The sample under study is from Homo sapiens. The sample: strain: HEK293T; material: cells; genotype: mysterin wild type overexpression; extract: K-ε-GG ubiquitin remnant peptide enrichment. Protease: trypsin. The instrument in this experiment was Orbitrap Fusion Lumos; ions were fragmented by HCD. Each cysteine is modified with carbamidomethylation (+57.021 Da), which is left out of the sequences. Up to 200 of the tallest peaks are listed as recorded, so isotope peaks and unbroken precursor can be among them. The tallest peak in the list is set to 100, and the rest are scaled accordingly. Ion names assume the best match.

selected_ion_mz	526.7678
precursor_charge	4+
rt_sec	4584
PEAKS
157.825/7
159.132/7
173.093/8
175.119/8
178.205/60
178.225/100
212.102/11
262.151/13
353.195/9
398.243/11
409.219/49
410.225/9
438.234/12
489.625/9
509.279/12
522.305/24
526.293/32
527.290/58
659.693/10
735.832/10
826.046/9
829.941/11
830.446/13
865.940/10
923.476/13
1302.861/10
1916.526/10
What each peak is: 173.09 is b2 | 175.12 is y1 | 262.15 is y2 | 409.22 is y3 | 410.23 is y3 iso1 | 522.31 is y4 | 829.94 is y13 2+ | 830.45 is y13 2+ iso1
Top hit: ATSDADLK[+114.0429]EHMVGIIFSR (fairly confident)
PTMs: a diglycine remnant of ubiquitin on K8; Precursor mass error: +0.1 ppm; Matched intensity: 25%; Bonds covered: 6 of 17; Source protein: E3 ubiquitin-protein ligase MYCBP2 (MYCBP2, O75592); Protein positions: 3942-3959; Protein's organism: Homo sapiens; Precursor neutral mass: 2103.042 Da; Residues whose order the peaks leave open: A1-T2, S3-A5, D6-I14